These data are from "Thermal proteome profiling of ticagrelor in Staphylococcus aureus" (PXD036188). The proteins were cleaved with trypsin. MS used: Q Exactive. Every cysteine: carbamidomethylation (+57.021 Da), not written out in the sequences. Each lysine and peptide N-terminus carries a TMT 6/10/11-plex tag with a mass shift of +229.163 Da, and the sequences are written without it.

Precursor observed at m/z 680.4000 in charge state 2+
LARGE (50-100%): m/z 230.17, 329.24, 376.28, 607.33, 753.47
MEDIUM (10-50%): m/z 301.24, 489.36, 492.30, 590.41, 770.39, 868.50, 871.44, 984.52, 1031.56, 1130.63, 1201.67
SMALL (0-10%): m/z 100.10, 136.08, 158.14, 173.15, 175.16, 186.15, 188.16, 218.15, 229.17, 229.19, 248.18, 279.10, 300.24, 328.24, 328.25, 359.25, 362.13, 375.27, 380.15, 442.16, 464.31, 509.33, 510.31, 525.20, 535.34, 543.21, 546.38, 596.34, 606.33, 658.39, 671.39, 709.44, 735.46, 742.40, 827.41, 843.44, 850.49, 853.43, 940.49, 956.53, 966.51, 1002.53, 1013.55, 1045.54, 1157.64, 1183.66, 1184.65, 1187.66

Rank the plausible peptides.
VYDYTIK
Conf.: very high, 99%

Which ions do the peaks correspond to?
Y immonium: 136.08
tag ion: 230.17
internal-YD: 279.10
a1: 301.24
b1: 329.24
y1-NH3: 359.25
internal-DYT-H2O: 362.13
y1: 376.28
internal-DYT: 380.15
internal-YDY: 442.16
a2: 464.31
y2: 489.36
b2: 492.30
internal-YDYT: 543.21
y3: 590.41
b3: 607.33
precursor-H2O²⁺: 671.39
y4-H2O: 735.46
a4: 742.40
y4: 753.47
b4: 770.39
a5: 843.44
y5-H2O: 850.49
b5-H2O: 853.43
y5: 868.50
b5: 871.44
a6: 956.53
b6-H2O: 966.51
b6: 984.52
y6-H2O: 1013.55
y6: 1031.56